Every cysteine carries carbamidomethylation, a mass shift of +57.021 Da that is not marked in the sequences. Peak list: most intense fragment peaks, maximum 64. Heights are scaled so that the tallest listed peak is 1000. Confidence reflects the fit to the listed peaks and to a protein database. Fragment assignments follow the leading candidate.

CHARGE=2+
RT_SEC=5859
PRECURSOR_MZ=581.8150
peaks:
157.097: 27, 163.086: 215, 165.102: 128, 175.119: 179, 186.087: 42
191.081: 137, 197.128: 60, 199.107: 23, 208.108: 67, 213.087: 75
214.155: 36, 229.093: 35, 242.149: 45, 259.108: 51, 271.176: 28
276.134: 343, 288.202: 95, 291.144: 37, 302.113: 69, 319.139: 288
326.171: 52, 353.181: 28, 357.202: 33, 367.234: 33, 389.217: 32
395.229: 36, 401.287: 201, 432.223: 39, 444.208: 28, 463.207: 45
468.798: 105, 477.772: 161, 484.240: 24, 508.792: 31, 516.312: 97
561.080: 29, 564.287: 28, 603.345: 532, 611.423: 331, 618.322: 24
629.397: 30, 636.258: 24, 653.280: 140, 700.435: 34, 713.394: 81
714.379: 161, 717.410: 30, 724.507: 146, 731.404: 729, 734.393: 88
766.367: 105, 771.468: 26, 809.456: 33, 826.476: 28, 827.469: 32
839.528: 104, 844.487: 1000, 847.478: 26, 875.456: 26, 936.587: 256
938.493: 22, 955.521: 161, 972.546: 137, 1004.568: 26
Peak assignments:
y1 +R 175.119
y2 +L 288.202
y3 +L 401.287
y4 +D 516.312
y5 +S 603.345
y6 +Q 731.404
y7 +L 844.487
y8 +Q 972.546
b1 +(+43.01)-F 191.081
b2 +Q 319.139
b3 +L 432.223
y2-17 271.176
y6-18 713.394
y6-17 714.379
y6-18(2+) 357.202
y7-18 826.476
y8-17 955.521
y8-18(2+) 477.772
b2-17 302.113
a1 163.086
a2 291.144
internal QL-28 214.155
internal QL 242.149
internal LQSD 444.208
Assignment: (+43.01)-FQLQSDLLR
Estimated probability: 99%
Could also be: n/a
PTMs: carbamylation on the N-terminus; Formula: C51H83N15O16; Monoisotopic mass: 1161.6142 Da; Precursor mass error: +1.1 ppm; Share of listed intensity explained: 62%; Bonds covered: 8 of 8; Protein match: Galactose mutarotase (GALM, Q96C23); Residues: 22-30; Species: Homo sapiens; Residues the ladder does not order: none

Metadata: In terms of species, the sample is from Homo sapiens. Conditions of this sample: strain: NB4; material: cells; medium: RPMI-1640; method: label-free nanoLC-MS/MS, Q Exactive, Top10 HCD. Peptides were produced with trypsin as the protease. Fragmentation type: HCD.